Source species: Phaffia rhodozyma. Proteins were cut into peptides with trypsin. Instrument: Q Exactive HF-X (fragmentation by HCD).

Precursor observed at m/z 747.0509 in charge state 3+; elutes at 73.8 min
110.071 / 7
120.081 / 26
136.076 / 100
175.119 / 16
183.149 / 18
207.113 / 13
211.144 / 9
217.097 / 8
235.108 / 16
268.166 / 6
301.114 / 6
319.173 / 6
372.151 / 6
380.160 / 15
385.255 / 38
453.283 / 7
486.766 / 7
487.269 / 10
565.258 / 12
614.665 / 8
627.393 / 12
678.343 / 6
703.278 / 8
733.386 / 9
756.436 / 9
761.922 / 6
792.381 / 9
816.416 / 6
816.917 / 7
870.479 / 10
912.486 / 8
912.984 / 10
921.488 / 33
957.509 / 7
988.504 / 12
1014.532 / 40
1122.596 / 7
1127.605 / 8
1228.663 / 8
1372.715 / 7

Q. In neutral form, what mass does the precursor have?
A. 2238.131 Da; that is (m/z − 1.00728) times 3.

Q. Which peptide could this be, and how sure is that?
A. FSYPLGTTGSTLGSNEK[+114.0429]PLR
How sure: 99%

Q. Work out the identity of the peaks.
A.
ion	m/z
immonium Y	136.08
y8	1014.53
y3	385.26
y17++	921.49
immonium F	120.08
int PL-CO	183.15
b2	235.11
y1	175.12
b3-H2O	380.16
a2	207.11
y4	627.39
y17-NH3++	912.98
y6	870.48
int PL	211.14
y5	756.44
b2-H2O	217.10
y17-H2O++	912.49
y17+++	614.67
y9	1127.61
y10	1228.66
y7	957.51
y12	1372.72
y15++ iso1	816.92
int K[+114.0429]PL	453.28
int PLG	268.17
y12-NH3++	678.34
y15++	816.42